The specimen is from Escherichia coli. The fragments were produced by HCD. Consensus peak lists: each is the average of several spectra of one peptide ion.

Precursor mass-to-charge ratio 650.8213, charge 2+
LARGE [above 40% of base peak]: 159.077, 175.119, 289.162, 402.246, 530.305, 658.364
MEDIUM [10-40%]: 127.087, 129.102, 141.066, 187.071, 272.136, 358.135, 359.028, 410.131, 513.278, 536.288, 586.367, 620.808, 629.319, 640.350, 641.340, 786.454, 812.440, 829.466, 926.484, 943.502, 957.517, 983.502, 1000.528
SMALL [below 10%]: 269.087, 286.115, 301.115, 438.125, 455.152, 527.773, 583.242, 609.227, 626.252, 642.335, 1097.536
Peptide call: DANGNK[Carbamyl]QQINR (prob. 99%)
Share of listed intensity explained: 75%
Bonds covered: 9 of 10
Order taken from the database: D1-A2
Fragment assignments: a2 at 159.077, y1 at 175.119, b2 at 187.071, y2-NH3 at 272.136, internal NGN at 286.115, y2 at 289.162, b3 at 301.115, b4 at 358.135, y3 at 402.246, b5-NH3 at 455.152, y4-NH3 at 513.278, y4 at 530.305, b6-NH3 at 626.252, y5-NH3 at 641.340, y5-NH3 isotope at 642.335, y5 at 658.364, y6-NH3 at 812.440, y6 at 829.466, y7-NH3 at 926.484, y7 at 943.502, y8-NH3 at 983.502, y8 at 1000.528, y9-NH3 at 1097.536